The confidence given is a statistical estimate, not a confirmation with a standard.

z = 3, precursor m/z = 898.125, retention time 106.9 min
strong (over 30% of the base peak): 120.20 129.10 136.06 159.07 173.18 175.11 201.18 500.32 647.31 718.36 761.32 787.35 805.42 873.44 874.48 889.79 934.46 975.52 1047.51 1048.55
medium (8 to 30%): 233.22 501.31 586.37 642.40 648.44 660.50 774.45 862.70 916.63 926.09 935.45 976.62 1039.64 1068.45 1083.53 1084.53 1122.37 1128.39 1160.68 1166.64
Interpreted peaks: 175.11 is y1 +R | 500.32 is y4 +PEV | 647.31 is y5 +F | 718.36 is y6 +A | 805.42 is y7 +S | 934.46 is y8 +E | 1047.51 is y9 +L | 1160.68 is y10 +L | 774.45 is b7 | 873.44 is b8 +V | 1083.53 is b10 +PI | 120.20 is Imm-F | 648.44 is y5 M+1 | 874.48 is b8 M+1 | 935.45 is y8 M+1
Ranking:
  SGERETNVPISFSQLLESAFPEVR (confidence 99%)
Chemical formula: C118H186N32O40 | Calculated monoisotopic mass: 2691.3504 Da | Bonds covered: 11 of 23 | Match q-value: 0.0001 | Species: Homo sapiens | Measured neutral mass: 2691.353 Da | Order not fixed by the main ion series: S1-N7, P9-I10, S11-Q14, P21-V23

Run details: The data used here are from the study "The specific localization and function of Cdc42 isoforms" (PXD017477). This sample is of Homo sapiens origin. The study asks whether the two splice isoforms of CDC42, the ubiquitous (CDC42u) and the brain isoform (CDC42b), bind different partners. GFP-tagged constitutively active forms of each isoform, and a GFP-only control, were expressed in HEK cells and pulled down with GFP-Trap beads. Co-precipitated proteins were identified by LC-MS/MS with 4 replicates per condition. The enzyme used for digestion was trypsin. Measured on Orbitrap Fusion (HCD). Fragments were measured at unit resolution, so match them within 0.5 m/z.